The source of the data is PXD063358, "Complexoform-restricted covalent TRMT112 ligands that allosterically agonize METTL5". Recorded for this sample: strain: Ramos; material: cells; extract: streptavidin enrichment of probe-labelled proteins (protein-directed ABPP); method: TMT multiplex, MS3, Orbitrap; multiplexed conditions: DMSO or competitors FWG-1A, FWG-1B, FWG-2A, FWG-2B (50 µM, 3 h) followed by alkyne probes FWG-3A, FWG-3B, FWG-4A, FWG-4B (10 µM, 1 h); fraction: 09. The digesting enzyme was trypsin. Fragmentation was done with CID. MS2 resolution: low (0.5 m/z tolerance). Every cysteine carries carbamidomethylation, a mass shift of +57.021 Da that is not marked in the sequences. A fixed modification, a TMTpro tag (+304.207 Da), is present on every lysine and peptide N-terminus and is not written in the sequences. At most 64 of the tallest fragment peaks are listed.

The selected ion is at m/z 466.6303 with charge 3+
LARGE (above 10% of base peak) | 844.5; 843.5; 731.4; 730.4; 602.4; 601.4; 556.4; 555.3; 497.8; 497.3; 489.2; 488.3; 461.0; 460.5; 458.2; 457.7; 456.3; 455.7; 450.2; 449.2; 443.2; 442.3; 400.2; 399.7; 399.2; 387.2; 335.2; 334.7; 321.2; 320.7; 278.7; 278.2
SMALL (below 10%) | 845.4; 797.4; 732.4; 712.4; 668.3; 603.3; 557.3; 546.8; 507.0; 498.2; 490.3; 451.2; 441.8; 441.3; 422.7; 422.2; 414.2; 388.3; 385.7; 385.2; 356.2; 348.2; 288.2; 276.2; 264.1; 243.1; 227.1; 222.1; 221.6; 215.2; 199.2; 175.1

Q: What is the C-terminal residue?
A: Arginine, symbol R.

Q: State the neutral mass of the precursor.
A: A neutral mass of 1396.869 Da follows from (m/z − 1.00728) × 3.

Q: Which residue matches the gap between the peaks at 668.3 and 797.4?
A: The residue matching the gap of 129.1 is glutamate (E), residue mass 129.0.

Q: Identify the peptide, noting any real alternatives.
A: HILEITVLR
Conf.: 99%

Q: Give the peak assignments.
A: [(175.1, "y1"), (288.2, "y2"), (387.2, "y3"), (488.3, "y4"), (601.4, "y5"), (730.4, "y6"), (843.5, "y7"), (422.2, "y7^2"), (442.3, "b1"), (221.6, "b1^2"), (555.3, "b2"), (278.2, "b2^2"), (668.3, "b3"), (334.7, "b3^2"), (797.4, "b4"), (399.2, "b4^2"), (455.7, "b5^2"), (712.4, "y6-18"), (497.3, "b6-18^2"), (546.8, "b7-18^2"), (414.2, "a1"), (460.5, "parent-18^3"), (388.3, "y3+i"), (443.2, "b1+i"), (489.2, "y4+i"), (556.4, "b2+i")]